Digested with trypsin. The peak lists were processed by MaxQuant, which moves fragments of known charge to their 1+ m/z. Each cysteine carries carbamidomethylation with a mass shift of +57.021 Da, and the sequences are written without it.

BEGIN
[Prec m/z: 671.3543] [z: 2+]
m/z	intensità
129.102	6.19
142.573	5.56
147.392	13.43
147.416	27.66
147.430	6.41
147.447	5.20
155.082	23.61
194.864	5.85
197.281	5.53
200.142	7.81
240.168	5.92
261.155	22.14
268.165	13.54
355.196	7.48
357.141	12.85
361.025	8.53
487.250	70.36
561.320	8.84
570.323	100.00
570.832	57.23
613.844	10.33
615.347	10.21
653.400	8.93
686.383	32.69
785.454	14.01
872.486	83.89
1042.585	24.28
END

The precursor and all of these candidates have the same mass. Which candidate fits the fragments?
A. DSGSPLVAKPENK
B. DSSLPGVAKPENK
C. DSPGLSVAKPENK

Best fit: C

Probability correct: 0.99
Fragment annotation: y11^2 (570.323), y8 (872.486), y4 (487.250), y6 (686.383), y10 (1042.585), int. PG (155.082), y2 (261.155), y7 (785.454), int. PGL (268.165), b4 (357.141), y12^2 (613.844), y5 (615.347), y11-H2O^2 (561.320), int. AK (200.142), int. KPE (355.196), y1-H2O (129.102)